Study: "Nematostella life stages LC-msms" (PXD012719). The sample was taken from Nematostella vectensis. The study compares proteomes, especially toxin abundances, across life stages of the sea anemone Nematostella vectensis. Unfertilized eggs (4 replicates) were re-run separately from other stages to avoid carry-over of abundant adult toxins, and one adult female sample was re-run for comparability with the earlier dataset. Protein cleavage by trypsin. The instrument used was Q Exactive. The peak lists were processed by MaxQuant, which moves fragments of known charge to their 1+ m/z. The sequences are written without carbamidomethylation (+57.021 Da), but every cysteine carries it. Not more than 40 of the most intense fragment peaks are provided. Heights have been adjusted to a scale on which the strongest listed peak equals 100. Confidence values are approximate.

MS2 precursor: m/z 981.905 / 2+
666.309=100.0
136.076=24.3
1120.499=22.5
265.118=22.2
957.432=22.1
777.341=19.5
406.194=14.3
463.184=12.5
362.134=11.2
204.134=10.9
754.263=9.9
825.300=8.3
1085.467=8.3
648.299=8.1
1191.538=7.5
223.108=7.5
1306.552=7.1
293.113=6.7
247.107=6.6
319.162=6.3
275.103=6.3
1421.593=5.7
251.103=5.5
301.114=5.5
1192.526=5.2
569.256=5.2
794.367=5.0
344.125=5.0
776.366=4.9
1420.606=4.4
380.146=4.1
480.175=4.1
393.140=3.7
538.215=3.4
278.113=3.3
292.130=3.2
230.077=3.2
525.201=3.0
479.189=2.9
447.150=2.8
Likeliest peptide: EYSYNDAYYQPYSDGK, probability 99%
PTMs: none; Monoisotopic mass: 1961.7956 Da; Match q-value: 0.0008; Protein's organism: Nematostella vectensis; Specificity: one end was not made by the enzyme; Order not fixed by the main ion series: E1-Y2, G15-K16
Annotated peaks: 666.309 (y6), 136.076 (immonium Y), 1120.499 (y9), 265.118 (a2), 957.432 (y8), 777.341 (y7-NH3), 406.194 (y4), 463.184 (internal PYSD), 362.134 (b3-H2O), 204.134 (y2), 754.263 (b6-H2O), 825.300 (b7-H2O), 648.299 (y6-H2O), 1191.538 (y10), 223.108 (internal YS-CO), 1306.552 (y11), 293.113 (b2), 319.162 (y3), 275.103 (b2-H2O), 251.103 (internal YS), 301.114 (internal NDA), 569.256 (y5), 794.367 (y7), 776.366 (y7-H2O), 1420.606 (y12), 380.146 (b3), 480.175 (internal SYND), 393.140 (internal YND), 278.113 (internal YN), 292.130 (internal YQ), 230.077 (internal ND), 525.201 (b4-H2O)